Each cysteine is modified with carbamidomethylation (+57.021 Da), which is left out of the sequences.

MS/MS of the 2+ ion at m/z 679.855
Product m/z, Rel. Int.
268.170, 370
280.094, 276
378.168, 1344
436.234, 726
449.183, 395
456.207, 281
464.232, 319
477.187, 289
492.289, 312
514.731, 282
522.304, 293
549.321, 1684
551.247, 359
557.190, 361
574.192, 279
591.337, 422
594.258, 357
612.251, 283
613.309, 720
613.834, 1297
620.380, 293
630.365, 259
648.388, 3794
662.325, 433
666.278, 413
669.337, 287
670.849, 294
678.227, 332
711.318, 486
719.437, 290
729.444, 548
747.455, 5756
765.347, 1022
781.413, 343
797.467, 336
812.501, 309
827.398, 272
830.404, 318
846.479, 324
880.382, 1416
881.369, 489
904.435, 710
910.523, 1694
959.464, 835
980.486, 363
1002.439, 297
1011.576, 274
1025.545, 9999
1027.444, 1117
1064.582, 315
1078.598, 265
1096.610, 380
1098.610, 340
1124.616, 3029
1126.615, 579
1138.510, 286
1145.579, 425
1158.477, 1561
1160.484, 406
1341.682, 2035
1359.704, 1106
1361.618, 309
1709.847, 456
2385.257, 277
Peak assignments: y4 at 449.183, y5 at 612.251, y6 at 711.318, b5 at 436.234, b6 at 549.321, b7 at 648.388, b8 at 747.455, b9 at 910.523, b10 at 1025.545, b11 at 1124.616, b7-H2O at 630.365, b8-H2O at 729.444, precursor-H2O²⁺ at 670.849, VYD internal at 378.168
Matches:
1. GAHGIIVVYDVTD	firm, 99%
Formula: C61H95N15O20
Matched intensity: 54%
Cleavages seen: 7 of 12
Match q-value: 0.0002
Residues whose order the peaks leave open: G1-I5, T12-D13

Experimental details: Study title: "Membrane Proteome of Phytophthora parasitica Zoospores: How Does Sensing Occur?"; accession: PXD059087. The material is from Phytophthora nicotianae. Recorded for this sample: material: zoospore flagella membrane fraction; time: zoospore stage; medium: V8 liquid medium, then 2% water agar for 7 days, zoospores released in water; extract: membrane-enriched (Mem-PER), SDS-PAGE gel band in-gel tryptic digest. The protease used was trypsin. Acquired on timsTOF Pro.